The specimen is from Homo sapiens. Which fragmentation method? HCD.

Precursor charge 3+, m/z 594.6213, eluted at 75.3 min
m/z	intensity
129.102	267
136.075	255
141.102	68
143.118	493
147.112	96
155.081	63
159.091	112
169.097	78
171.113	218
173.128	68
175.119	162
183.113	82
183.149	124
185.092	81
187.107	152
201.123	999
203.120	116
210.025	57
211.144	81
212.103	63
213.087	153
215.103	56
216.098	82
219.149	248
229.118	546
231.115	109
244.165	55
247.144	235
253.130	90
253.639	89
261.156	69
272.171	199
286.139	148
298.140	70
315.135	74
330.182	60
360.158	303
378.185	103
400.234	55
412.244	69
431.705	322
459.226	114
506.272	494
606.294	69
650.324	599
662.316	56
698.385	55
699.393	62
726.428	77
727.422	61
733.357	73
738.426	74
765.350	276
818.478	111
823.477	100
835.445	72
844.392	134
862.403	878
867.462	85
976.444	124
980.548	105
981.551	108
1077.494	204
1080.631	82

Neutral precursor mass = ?
The m/z less the proton mass (1.00728), all multiplied by 3, is 1780.842 Da.

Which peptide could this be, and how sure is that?
DLMVFVTNPDGSPAYR [99%]

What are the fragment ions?
136.075 immonium Y | 141.102 internal PA-CO | 169.097 internal PA | 175.119 y(1) | 185.092 internal SP | 201.123 a(2) | 203.120 internal MV-CO | 212.103 internal NP | 213.087 internal PD | 216.098 internal TN | 219.149 internal VF-CO | 229.118 b(2) | 231.115 internal MV | 247.144 internal VF | 253.639 y(4)²⁺ | 360.158 b(3) | 378.185 internal MVF | 431.705 y(8)²⁺ | 459.226 b(4) | 506.272 y(4) | 606.294 b(5) | 650.324 y(6) | 662.316 y(12)²⁺ | 765.350 y(7) | 844.392 y(8)-H2O | 862.403 y(8) | 976.444 y(9) | 1077.494 y(10)

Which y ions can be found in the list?
y1, y4, y6, y7, y8, y9, y10 and y12.